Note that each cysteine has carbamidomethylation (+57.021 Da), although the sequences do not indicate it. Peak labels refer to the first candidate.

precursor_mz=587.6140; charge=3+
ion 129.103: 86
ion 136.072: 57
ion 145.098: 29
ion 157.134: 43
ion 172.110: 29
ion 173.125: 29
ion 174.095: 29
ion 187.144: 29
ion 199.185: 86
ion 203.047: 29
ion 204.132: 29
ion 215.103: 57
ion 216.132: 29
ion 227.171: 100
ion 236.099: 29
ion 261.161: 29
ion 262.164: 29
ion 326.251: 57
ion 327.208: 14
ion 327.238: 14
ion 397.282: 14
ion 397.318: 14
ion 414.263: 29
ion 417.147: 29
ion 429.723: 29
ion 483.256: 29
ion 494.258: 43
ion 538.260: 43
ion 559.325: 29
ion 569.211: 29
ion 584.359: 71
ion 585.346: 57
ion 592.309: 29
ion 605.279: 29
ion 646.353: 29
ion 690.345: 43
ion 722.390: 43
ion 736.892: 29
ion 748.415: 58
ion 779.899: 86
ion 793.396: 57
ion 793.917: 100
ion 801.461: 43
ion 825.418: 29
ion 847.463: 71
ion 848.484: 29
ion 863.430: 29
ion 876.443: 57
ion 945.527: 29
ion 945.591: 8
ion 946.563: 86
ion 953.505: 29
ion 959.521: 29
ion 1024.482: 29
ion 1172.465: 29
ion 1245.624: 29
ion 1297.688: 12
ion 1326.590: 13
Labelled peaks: y2 +GK 204.13, y7 690.35, y10^2+ +AQW 538.26, y12 +LG 1245.62, y14^2+ +VV 722.39, y15^2+ +D 779.90, b1 +(ac)-C 203.05, b3 +DV 417.15, y1-H2O 129.10
Suggested sequence: (ac)-CDVVLGAQWGDEGKGK
Confidence in the match: fairly confident, 90%
Mods: acetylation on the N-terminus
Molecular formula: C75H117N21O26S
Calculated mass: 1759.8199 Da
Mass error: +0.1 ppm
Matched intensity: 18%
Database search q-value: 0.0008
Measured neutral mass: 1759.820 Da

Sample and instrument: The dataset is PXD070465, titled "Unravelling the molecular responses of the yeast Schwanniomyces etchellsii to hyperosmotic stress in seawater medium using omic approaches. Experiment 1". Recorded for this sample: organism: Schwanniomyces etchellsii; strain: CECT 11406; material: yeast cells. The sample was digested using trypsin. Instrument | TripleTOF 6600+.